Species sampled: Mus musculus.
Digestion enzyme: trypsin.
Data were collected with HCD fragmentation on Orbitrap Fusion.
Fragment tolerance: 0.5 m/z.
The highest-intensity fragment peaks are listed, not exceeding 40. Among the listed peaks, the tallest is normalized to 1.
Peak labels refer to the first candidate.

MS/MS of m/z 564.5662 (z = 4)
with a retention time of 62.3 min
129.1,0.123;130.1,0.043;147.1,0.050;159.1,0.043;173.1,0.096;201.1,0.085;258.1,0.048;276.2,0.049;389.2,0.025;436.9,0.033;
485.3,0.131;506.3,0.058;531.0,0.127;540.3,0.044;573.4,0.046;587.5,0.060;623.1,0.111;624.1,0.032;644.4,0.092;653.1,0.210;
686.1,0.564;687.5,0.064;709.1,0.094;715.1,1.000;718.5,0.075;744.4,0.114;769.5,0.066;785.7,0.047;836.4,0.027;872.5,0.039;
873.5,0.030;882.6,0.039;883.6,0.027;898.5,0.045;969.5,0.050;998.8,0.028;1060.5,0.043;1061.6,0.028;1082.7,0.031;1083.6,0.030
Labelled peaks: 129.1 = y1-H2O, 147.1 = y1, 173.1 = a2, 201.1 = b2, 258.1 = y2-H2O, 276.2 = y2, 389.2 = y3, 436.9 = y8 2+, 506.3 = b9 2+, 531.0 = y10 2+, 573.4 = y5, 587.5 = y11 2+, 623.1 = y12 2+ or b18 3+, 653.1 = y18 3+, 686.1 = y19 3+, 709.1 = y20-H2O 3+ or y20-NH3 3+, 715.1 = y20 3+, 744.4 = y7, 769.5 = b7, 872.5 = y8, 882.6 = b8, 883.6 = b8 13C, 969.5 = y18-H2O 2+, 1060.5 = y10, 1061.6 = y10 13C, 1082.7 = b10
Rank 1: LSVLRAELEALGMKGNPSLEK - 0.99
Calculated monoisotopic mass: 2254.2355 Da; Mass error: +0.1 ppm; Source protein: HIRA-interacting protein 3 (Hirip3, Q8BLH7)